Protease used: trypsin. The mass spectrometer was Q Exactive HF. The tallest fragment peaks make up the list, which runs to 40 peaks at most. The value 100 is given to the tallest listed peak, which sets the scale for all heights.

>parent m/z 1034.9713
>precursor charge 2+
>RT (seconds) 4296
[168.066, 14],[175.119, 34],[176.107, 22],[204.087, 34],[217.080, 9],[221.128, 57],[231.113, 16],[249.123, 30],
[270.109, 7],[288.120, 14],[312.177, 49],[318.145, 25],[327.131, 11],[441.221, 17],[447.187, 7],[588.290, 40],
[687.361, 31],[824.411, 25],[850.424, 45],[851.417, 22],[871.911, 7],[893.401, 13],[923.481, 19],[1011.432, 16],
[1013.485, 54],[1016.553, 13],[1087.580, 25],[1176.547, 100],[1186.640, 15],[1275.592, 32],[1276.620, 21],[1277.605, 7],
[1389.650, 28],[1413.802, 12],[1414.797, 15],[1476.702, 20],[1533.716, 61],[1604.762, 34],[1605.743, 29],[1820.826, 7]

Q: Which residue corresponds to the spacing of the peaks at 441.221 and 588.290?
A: Observed difference: 147.069. Matching residue: phenylalanine (F). Residue mass: 147.068.

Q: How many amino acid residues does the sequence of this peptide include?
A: 17 amino acid residues.

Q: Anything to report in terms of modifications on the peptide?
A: No, none.

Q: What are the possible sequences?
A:
  FTSEAGSNVYYYVFEHR | very high, 99%

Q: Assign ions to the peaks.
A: y1 175.119, y2 312.177, y3 441.221, y4 588.290, y5 687.361, y6 850.424, y7 1013.485, y8 1176.547, y10 1389.650, y11 1476.702, y12 1533.716, y13 1604.762, y15 1820.826, b2 249.123, b9 893.401, b2-H2O 231.113, b3-H2O 318.145, b4-H2O 447.187, a2 221.128, SE internal 217.080, SEA-H2O internal 270.109, SEA internal 288.120

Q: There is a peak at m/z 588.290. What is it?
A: At m/z 588.290: y4, corresponding to the last 4 residues (FEHR), charge 1+.

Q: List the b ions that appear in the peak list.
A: b2 and b9.

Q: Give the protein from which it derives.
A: Carboxylic ester hydrolase (DPMN_140270, A0A9D4G7A5), residues 451 to 467.

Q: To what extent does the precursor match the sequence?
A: The m/z calculates to 1034.9736, so the error is -2.2 ppm.